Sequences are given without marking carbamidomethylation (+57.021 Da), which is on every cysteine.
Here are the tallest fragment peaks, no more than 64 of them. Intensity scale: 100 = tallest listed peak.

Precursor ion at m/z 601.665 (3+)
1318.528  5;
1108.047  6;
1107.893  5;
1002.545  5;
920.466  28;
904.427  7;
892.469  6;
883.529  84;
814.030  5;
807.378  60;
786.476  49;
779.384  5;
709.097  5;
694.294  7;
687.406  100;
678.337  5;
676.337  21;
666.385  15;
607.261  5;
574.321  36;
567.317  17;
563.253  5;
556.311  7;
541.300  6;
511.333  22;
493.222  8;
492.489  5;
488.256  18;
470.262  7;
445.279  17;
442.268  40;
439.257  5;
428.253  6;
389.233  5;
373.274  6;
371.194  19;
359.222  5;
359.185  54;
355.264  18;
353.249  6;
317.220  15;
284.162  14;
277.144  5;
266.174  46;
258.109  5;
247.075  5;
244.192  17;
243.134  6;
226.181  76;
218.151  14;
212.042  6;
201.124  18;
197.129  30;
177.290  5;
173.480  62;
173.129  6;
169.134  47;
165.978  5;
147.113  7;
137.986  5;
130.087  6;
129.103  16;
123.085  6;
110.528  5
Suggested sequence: ISTMKDMLPVLEQVAK - firm, 99%
Mods: none
Protein: Chaperonin GroEL (groEL, Q72AL6)
Precursor neutral mass: 1801.973 Da
Peak identities: {"129.103": "y1-H2O", "130.087": "y1-NH3", "147.113": "y1", "169.134": "int PV-CO", "173.129": "a2", "197.129": "int PV", "201.124": "b2", "218.151": "y2", "243.134": "int LE", "247.075": "int DM", "258.109": "int EQ", "284.162": "b3-H2O", "317.220": "y3", "371.194": "int LEQ", "428.253": "y4-NH3", "439.257": "int PVLE", "442.268": "y8++", "445.279": "y4", "470.262": "int VLEQ", "488.256": "int KDML", "556.311": "y5-H2O", "567.317": "int PVLEQ", "574.321": "y5", "666.385": "int PVLEQV", "676.337": "b6", "687.406": "y6", "779.384": "a7", "786.476": "y7", "807.378": "b7", "883.529": "y8", "892.469": "a8", "920.466": "b8"}

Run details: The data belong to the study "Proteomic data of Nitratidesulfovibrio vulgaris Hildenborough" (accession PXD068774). Sample source (organism): Nitratidesulfovibrio vulgaris str. Hildenborough. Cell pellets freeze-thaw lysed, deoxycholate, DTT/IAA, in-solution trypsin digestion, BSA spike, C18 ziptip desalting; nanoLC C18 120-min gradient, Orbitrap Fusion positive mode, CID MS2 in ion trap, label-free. Sample conditions: strain: Hildenborough DSM 644; material: whole cell pellet; treatment: no sulfamethoxazole; dose: 0 µM; medium: hydrogen, acetate, sulfate; time: day 31, late stationary phase; extract: tryptic digest of crude extract. Proteins were proteolysed with trypsin. The fragmentation method was HCD, and the measurements were made on Orbitrap Fusion.